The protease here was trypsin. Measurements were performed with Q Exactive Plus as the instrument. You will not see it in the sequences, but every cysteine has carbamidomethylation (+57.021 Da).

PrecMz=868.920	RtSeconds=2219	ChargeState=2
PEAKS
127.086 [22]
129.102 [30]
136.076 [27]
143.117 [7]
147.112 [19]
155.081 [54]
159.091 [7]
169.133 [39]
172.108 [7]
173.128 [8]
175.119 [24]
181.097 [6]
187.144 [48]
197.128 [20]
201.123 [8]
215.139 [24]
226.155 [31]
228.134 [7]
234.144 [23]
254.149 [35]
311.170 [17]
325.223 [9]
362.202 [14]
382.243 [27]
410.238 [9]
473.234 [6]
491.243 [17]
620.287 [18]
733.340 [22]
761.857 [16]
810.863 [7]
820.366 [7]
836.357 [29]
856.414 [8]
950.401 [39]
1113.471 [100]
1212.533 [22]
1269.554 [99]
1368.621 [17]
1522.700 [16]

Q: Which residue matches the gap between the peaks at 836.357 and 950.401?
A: Delta = 114.044; match: asparagine (N) (residue mass 114.043).

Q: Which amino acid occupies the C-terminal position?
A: Lysine, written K.

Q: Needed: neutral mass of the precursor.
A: First m/z − 1.00728, then × 2: 1735.825 Da.

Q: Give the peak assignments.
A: internal GP-CO 127.086; y1-H2O 129.102; Imm-Y 136.076; y1 147.112; internal GP 155.081; a2 187.144; b2-H2O 197.128; b2 215.139; y2 234.144; b3-H2O 254.149; internal GPVG 311.170; y3 362.202; y4-H2O 473.234; y4 491.243; y5 620.287; y13^2 733.340; y14^2 761.857; y7 836.357; y8 950.401; y9 1113.471; y10 1212.533; y11 1269.554; y12 1368.621; y14 1522.700

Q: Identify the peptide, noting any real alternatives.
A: TLGPVGVYNSEEEQSK
How sure: 99%

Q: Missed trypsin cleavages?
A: No site was missed.

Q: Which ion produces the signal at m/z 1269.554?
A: The peak at m/z 1269.554 comes from y11, that is, the last 11 residues (GVYNSEEEQSK), charge 1+.